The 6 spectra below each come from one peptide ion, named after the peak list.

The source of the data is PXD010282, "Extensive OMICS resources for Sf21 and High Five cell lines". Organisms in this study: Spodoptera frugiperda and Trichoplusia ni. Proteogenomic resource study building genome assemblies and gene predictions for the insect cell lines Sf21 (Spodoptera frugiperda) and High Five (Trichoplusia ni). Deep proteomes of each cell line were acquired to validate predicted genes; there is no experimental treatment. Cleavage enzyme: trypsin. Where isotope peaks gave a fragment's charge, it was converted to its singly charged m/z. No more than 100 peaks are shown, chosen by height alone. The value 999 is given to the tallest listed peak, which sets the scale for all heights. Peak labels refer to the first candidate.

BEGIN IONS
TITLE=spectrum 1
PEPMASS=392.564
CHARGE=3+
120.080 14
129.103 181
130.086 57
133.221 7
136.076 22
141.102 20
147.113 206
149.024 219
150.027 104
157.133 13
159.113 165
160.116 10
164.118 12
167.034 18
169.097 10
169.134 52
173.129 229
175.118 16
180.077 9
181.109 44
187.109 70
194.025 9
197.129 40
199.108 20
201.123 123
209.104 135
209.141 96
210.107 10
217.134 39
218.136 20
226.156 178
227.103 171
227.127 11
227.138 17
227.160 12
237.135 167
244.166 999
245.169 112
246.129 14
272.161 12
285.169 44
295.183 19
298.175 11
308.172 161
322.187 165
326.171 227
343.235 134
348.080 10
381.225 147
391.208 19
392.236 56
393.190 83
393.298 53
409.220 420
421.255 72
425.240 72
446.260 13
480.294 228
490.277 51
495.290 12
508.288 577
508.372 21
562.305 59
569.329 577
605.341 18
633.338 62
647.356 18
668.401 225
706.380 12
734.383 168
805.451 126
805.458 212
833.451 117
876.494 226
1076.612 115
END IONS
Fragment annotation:
129.103 → y1-H2O
130.086 → y1-NH3
147.113 → y1
159.113 → a2
160.116 → a2 iso1
169.097 → b2-H2O
169.134 → int(VP-CO)
173.129 → int(SL-CO)
181.109 → int(AH-CO)
187.109 → b2
197.129 → int(VP)
199.108 → int(PE-CO)
201.123 → int(SL)
209.104 → int(AH)
209.141 → int(HV-CO)
210.107 → int(AH) iso1
226.156 → y2-H2O
227.103 → int(PE)
227.138 → y2-NH3
237.135 → int(HV)
244.166 → y2
245.169 → y2 iso1
272.161 → int(SLA)
285.169 → y5^2+
308.172 → int(AHV)
322.187 → int(LAH)
326.171 → int(VPE)
343.235 → y3
409.220 → int(SLAH)
421.255 → int(LAHV)
425.240 → int(VPEV)
480.294 → a5
490.277 → b5-H2O
495.290 → y9^2+
508.288 → b5
569.329 → y5
668.401 → y6
805.458 → y7
833.451 → b8
876.494 → y8
1076.612 → y10
Best candidate: VSLAHVPEVPK, probability 99%
Mods: none; Calculated monoisotopic mass: 1174.6710 Da; Share of listed intensity explained: 82%; Backbone bonds with an ion: 9 of 10

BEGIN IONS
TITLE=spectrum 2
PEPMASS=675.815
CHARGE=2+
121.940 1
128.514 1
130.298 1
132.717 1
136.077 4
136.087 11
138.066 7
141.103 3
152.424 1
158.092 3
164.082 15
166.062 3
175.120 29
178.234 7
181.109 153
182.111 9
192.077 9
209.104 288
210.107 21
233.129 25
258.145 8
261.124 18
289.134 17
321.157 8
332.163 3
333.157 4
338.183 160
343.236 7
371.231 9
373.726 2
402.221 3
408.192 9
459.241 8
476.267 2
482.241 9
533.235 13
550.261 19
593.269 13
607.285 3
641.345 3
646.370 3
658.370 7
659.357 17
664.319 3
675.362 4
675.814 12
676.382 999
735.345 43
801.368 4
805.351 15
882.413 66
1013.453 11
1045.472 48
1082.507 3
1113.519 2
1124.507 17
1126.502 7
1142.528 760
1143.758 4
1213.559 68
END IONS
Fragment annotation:
136.077 → imm Y
158.092 → y1-NH3
175.120 → y1
181.109 → a2
182.111 → a2 iso1
209.104 → b2
210.107 → b2 iso1
233.129 → int(PY-CO)
261.124 → int(PY)
321.157 → y2-NH3
332.163 → int(APY)
333.157 → int(FGQ)
338.183 → y2
408.192 → int(PYF)
533.235 → y4-NH3
550.261 → y4
593.269 → int(PYFGQ)
607.285 → y10^2+
675.814 → parent^2+
735.345 → y6
801.368 → b7
882.413 → y7
1013.453 → b9
1045.472 → y8
1124.507 → y9-H2O
1142.528 → y9
1213.559 → y10
Best candidate: HAPYFGQPDYR, probability 99%
Mods: none; Calculated monoisotopic mass: 1349.6153 Da; Share of listed intensity explained: 60%; Backbone bonds with an ion: 8 of 10

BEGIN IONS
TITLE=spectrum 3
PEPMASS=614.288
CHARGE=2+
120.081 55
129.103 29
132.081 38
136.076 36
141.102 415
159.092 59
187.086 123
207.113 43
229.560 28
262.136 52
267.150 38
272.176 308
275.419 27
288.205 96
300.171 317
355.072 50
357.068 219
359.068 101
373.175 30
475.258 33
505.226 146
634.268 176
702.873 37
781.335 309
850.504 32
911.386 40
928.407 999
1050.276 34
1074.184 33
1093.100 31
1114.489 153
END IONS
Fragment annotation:
120.081 → imm F
129.103 → y1-H2O
159.092 → imm W
262.136 → y2
272.176 → a2
300.171 → b2
373.175 → y3-H2O
505.226 → y4
634.268 → y5
781.335 → y6
911.386 → y7-NH3
928.407 → y7
1114.489 → y8
Best candidate: LWFFENEDK, probability 99%
Mods: none; Calculated monoisotopic mass: 1226.5608 Da; Share of listed intensity explained: 65%; Backbone bonds with an ion: 6 of 8

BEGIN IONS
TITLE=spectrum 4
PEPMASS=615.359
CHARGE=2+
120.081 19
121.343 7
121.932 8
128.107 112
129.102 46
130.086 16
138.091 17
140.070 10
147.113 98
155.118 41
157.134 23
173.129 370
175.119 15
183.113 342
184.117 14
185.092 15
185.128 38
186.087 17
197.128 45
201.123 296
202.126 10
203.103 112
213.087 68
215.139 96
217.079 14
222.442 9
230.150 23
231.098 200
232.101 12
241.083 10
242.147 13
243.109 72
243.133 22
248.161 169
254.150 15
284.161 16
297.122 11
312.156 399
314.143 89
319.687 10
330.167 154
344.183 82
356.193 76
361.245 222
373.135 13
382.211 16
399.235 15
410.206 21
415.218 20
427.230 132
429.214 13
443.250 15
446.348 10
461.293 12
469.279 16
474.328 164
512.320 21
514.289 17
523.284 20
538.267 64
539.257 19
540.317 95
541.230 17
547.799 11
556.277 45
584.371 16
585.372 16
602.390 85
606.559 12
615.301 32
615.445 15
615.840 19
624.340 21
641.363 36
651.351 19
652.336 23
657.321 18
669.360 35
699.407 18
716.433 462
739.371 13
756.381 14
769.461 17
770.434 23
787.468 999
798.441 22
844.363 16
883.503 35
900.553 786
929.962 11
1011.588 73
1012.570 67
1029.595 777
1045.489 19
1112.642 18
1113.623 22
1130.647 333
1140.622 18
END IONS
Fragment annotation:
129.102 → y1-H2O
130.086 → y1-NH3
147.113 → y1
157.134 → int(LA-CO)
173.129 → a2
183.113 → b2-H2O
184.117 → b2-H2O iso1
185.128 → int(LA)
186.087 → int(AN)
197.128 → int(LT-H2O)
201.123 → b2
202.126 → b2 iso1
203.103 → int(TE-CO)
213.087 → int(TE-H2O)
215.139 → int(LT)
230.150 → y2-H2O
231.098 → int(TE)
232.101 → int(TE) iso1
243.109 → int(NQ)
243.133 → int(EL)
248.161 → y2
312.156 → b3-H2O
330.167 → b3
344.183 → int(TEL)
356.193 → int(NQI)
361.245 → y3
415.218 → int(TELA)
427.230 → int(LANQ)
443.250 → b4
469.279 → int(NQIL)
474.328 → y4
514.289 → b5
584.371 → y5-H2O
602.390 → y5
699.407 → y6-NH3
716.433 → y6
739.371 → b7-NH3
756.381 → b7
769.461 → y7-H2O
770.434 → y7-NH3
787.468 → y7
900.553 → y8
1011.588 → y9-H2O
1012.570 → y9-NH3
1029.595 → y9
1112.642 → y10-H2O
1113.623 → y10-NH3
1130.647 → y10
Best candidate: VTELANQILTK, probability 99%
Mods: none; Calculated monoisotopic mass: 1228.7027 Da; Share of listed intensity explained: 86%; Backbone bonds with an ion: 10 of 10

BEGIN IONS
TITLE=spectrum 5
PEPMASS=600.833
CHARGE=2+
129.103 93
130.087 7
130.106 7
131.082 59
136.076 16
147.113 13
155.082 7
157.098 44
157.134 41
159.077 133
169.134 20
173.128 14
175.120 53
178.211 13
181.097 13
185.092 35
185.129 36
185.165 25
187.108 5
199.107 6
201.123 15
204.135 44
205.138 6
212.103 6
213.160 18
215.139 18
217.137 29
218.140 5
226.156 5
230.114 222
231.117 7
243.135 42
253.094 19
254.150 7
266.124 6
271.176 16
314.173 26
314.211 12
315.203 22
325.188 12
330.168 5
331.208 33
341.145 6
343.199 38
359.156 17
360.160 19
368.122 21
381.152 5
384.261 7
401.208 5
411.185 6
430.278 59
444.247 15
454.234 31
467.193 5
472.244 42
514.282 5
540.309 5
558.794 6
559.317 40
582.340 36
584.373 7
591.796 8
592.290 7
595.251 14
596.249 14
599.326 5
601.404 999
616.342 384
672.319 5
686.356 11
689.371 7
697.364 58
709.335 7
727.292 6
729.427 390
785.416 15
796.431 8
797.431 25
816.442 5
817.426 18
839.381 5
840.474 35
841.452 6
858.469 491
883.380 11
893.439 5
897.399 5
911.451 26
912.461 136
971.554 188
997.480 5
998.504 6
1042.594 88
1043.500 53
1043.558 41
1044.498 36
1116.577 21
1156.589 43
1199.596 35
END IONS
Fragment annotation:
129.103 → int(VG-CO)
130.106 → int(VG-CO) iso1
131.082 → a2
157.098 → int(VG)
157.134 → int(AL-CO)
159.077 → b2
175.120 → y1
185.129 → int(AL)
212.103 → b3-H2O
215.139 → int(LE-CO)
230.114 → b3
231.117 → b3 iso1
243.135 → int(LE)
314.173 → int(ALE)
315.203 → a4
325.188 → b4-H2O
331.208 → y3
343.199 → b4
430.278 → y4
444.247 → a5
454.234 → b5-H2O
472.244 → b5
559.317 → y5
616.342 → y6
729.427 → y7
858.469 → y8
971.554 → y9
1042.594 → y10
Best candidate: SAALELGEVGVR, probability 99%
Mods: none; Calculated monoisotopic mass: 1199.6510 Da; Share of listed intensity explained: 54%; Backbone bonds with an ion: 9 of 11

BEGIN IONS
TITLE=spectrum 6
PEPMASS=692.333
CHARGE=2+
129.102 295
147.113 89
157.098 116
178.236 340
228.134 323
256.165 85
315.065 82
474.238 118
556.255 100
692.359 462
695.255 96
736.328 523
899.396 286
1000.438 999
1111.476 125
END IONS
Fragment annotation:
129.102 → a2
147.113 → y1
157.098 → b2
228.134 → int(VQ)
256.165 → b3
736.328 → y7
899.396 → y8
1000.438 → y9
1111.476 → y10-NH3
Best candidate: GVVQTYGAC(cam)ATEK, probability 99%
Mods: carbamidomethylation on C9; Calculated monoisotopic mass: 1382.6500 Da; Share of listed intensity explained: 70%; Backbone bonds with an ion: 6 of 12